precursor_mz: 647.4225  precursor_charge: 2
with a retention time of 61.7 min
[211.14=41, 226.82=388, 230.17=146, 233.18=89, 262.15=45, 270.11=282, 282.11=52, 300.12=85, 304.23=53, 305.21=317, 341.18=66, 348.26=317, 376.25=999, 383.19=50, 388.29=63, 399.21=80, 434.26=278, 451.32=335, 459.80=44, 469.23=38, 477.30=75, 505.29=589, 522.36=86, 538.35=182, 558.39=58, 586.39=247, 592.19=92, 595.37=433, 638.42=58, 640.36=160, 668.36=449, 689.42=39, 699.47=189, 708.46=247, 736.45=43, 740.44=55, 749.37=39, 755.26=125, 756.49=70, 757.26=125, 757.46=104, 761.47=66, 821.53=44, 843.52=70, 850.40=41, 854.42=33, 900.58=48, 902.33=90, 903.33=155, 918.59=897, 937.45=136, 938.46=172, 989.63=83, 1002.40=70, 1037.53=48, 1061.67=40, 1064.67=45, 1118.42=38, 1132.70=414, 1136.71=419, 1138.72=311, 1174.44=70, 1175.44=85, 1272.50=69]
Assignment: [+304.2071]-APLLGSK[+304.2071] - secure, 99%
Mods: a TMTpro tag on the N-terminus and a TMTpro tag on K7
Elemental formula: C47[13C]14H106N10[15N]4O15
Calculated monoisotopic mass: 1292.8313 Da
Matched intensity: 43%
Backbone bonds with an ion: 6 of 6
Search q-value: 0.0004
Species: Bdellovibrio bacteriovorus
What each peak is: 376.25 is b1; 918.59 is y6; 595.37 is y3; 451.32 is y1; 305.21 is intact tag; 348.26 is a1; 708.46 is y4; 586.39 is b3; 699.47 is b4; 538.35 is y2; 756.49 is b5; 843.52 is b6; 558.39 is a3; 638.42 is prec-H2O(2+); 900.58 is y6-H2O; 821.53 is y5; 459.80 is y6(2+)

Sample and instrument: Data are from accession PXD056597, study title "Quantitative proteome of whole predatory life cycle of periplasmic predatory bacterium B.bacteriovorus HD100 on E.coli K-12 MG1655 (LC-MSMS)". Taxonomy: Bdellovibrio bacteriovorus HD100. Sample conditions: strain: HD100 and K-12 MG1655; material: cell pellet; genotype: wild type; medium: Ca/HEPES buffer. Proteins were subjected to digestion with trypsin. Note that the instrument was Orbitrap Fusion Lumos.